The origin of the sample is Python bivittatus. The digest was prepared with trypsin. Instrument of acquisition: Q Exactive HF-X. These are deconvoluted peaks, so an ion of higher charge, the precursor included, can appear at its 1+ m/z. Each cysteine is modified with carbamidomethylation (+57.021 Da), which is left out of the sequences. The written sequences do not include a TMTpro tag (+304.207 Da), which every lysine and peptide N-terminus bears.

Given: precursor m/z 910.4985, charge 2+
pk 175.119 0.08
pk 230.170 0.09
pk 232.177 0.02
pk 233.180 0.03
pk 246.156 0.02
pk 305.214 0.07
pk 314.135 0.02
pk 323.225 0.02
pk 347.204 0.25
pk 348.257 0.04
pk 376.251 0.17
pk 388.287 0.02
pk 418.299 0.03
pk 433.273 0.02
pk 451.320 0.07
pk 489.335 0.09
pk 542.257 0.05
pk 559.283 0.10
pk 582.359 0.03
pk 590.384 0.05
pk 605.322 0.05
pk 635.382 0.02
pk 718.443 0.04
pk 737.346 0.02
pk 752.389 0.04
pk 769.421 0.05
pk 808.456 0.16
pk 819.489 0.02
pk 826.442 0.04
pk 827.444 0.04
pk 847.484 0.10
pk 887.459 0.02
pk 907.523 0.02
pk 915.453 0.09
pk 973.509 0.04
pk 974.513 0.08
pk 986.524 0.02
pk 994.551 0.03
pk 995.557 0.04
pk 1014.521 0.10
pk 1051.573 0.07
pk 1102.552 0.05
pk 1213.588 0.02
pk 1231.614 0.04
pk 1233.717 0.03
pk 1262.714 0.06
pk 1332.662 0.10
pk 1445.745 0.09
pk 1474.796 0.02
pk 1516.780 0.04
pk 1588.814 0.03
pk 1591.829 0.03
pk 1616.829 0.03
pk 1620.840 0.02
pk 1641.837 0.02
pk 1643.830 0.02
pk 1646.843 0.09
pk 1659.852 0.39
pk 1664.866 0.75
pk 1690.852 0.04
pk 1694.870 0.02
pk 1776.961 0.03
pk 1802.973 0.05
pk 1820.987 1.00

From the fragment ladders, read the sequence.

The neutral mass of the precursor (m/z 910.4985, 2+) is 1818.982 Da.

Take water plus a proton (19.018) as the start and read the y series from the C-terminus:
y1 175.119: +156.101 = R
y2 246.156: +71.037 = A
y3 347.204: +101.048 = T
y5 559.283: +212.079 = tentatively D + P, order unknown
y7 769.421: +210.138 = tentatively L/I + P, order unknown
y8 826.442: +57.021 = G
y9 973.509: +147.067 = F
y10 1102.552: +129.043 = E
Gap between the last y ion and the whole peptide (MH+): 717.44 = a gap, not read here

b series, N-terminal residue first, counted from a proton (1.007):
b1 376.251: +375.244 = A with the terminal +304.21
b2 489.335: +113.084 = L/I
b3 590.384: +101.049 = T
b4 718.443: +128.059 = Q
b5 847.484: +129.041 = E
b6 994.551: +147.067 = F
b7 1051.573: +57.022 = G

Result: ALTQEFG[210.138][212.079]TAR, incomplete where a mass is shown. Any L could be I.

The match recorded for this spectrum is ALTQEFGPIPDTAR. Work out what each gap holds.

The gap of 210.138 is PI, calculated 210.137.
The gap of 212.079 is PD, calculated 212.080.
Total: 1818.980 Da calculated, 1818.982 Da from the precursor.

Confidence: 99%
Peak annotations: y1 = 175.119, y2 = 246.156, tag ion = 305.214, int. PDT = 314.135, y3 = 347.204, a1 = 348.257, b1 = 376.251, b2 = 489.335, y5-17 = 542.257, y5 = 559.283, b3 = 590.384, b4 = 718.443, y7-17 = 752.389, y7 = 769.421, a5 = 819.489, y8 = 826.442, b5 = 847.484, y9 = 973.509, b6 = 994.551, b6 13C = 995.557, b7 = 1051.573, y10 = 1102.552, y11-17 = 1213.588